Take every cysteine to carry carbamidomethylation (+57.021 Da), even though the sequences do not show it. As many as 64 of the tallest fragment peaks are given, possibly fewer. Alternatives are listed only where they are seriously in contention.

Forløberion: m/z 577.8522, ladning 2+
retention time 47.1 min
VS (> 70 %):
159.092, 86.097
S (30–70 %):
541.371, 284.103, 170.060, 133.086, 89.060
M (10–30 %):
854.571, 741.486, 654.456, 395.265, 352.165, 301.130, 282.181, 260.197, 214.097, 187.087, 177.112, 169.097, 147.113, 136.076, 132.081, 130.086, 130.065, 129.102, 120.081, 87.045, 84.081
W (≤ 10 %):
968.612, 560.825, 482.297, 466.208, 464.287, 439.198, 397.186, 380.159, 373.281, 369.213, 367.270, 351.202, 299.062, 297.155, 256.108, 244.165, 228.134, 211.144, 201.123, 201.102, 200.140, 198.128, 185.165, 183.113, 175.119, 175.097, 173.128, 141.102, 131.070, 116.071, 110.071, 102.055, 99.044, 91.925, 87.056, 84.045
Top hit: WNLSIPAILK
ID confidence: very high, 99%
Modifications: none
Chemical formula: C56H91N13O13
Precursor mass error: +3.4 ppm
Bonds covered: 8 of 9
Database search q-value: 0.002
Taxon: Coprothermobacter proteolyticus
Observed mass: 1153.690 Da
Peptide ends: one end was not made by the enzyme
Order not fixed by the main ion series: P6-A7
Fragment assignments: 159.092 W immonium, 86.097 L/I immonium, 541.371 y5, 284.103 b2-17, 301.130 b2, 282.181 internal IPA, 147.113 y1, 129.102 y1-18, 169.097 internal PA, 741.486 y7, 84.081 K-17 immonium, 854.571 y8, 260.197 y2, 395.265 internal IPAI, 130.086 y1-17, 654.456 y6, 968.612 y9, 201.123 internal LS, 373.281 y3, 141.102 internal PA-28, 200.140 internal NL-28, 228.134 internal NL, 397.186 b3-17, 211.144 internal IP, 173.128 internal LS-28, 87.056 N immonium, 369.213 internal SIPA, 183.113 internal LS-18

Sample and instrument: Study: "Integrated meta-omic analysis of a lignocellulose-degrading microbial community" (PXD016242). Sample details: organism: SEM1b microbial consortium (Ruminiclostridium thermocellum, Coprothermobacter proteolyticus, Methanothermobacter thermautotrophicus and others); material: cells from culture; medium: spruce cellulose medium; time: 13 h. Digest: trypsin. Mass spectrometer Q Exactive, fragmentation HCD.